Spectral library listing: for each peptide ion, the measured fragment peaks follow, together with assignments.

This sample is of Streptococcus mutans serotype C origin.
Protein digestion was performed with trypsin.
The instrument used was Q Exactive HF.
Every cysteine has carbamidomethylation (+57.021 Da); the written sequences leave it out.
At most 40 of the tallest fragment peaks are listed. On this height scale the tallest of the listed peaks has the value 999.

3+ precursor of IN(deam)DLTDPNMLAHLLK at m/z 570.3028
120.081 99
129.102 260 y1-H2O+
130.086 181 y1-NH3+
147.113 247 y1+
183.113 135
199.180 130
201.122 276 a2+
209.103 105 AH internal
212.103 308 PN internal
229.117 165 b2+
231.061 328 N(deam)D internal
251.150 167 HL internal
260.197 164 y2+
312.153 135 DLT-H2O internal
316.150 127 a3+
322.186 391 LAH internal
330.167 105 DLT internal
343.153 100
344.144 287 b3+
373.279 193 y3+
427.182 190
435.269 240 LAHL internal
445.189 153 N(deam)DLT internal
510.344 353 y4+
518.800 338 y9++
542.210 122
560.218 105
581.375 452 y5+
664.321 185 PNMLAH internal
673.303 238 b6+
694.459 375 y6+
777.405 287
825.498 277 y7+
884.396 107 b8+
890.482 206
939.547 196 y8+
1019.566 159 y9-NH3+
1036.596 999 y9+
1151.622 250 y10+
1252.667 187 y11+
How sure: very strong, 98%